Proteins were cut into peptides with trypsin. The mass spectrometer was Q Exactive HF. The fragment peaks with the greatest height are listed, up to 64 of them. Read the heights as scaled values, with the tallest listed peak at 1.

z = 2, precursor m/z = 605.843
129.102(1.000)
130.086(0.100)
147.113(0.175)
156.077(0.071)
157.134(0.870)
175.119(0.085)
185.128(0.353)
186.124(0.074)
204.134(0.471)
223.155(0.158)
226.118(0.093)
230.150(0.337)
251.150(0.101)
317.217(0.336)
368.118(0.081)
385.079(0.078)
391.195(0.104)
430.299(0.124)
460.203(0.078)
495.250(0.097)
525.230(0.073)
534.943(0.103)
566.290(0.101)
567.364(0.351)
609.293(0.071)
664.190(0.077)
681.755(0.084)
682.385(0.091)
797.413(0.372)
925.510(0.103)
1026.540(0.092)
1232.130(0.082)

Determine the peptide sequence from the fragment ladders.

The precursor is at m/z 605.843, its charge is 2+, and its neutral mass is 1209.671 Da.

From a start of water plus a proton (19.018), the y ions read from the C-terminal end:
y1 147.113: +128.095 = K
y2 204.134: +57.021 = G
y3 317.217: +113.083 = L/I
y4 430.299: +113.082 = L/I
y5 567.364: +137.065 = H
y6 682.385: +115.021 = tentatively D
y7 797.413: +115.028 = D
y8 925.510: +128.097 = K
Difference between MH+ and the last y ion: 285.17 = residues left unassigned

Together the steps give {285.17}KD{115.021}HLLGK, with each open stretch written as its mass. L stands for leucine or isoleucine, which have the same mass.

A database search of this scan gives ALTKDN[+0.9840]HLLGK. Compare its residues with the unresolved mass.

285.17 = ALT (calculated 285.169)
115.021 = N[+0.9840] (calculated 115.027)
Whole peptide: calculated 1209.672 Da, measured 1209.671.

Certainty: 98%
What each peak is: y1-H2O+ = 129.102, y1-NH3+ = 130.086, y1+ = 147.113, a2+ = 157.134, b2+ = 185.128, y2-H2O+ = 186.124, y2+ = 204.134, int HL-CO = 223.155, int TK = 230.150, int HL = 251.150, y3+ = 317.217, int DN[+0.9840]H = 368.118, b7++ = 391.195, y4+ = 430.299, int TKDN[+0.9840] = 460.203, y5+ = 567.364, y6+ = 682.385, y7+ = 797.413, y8+ = 925.510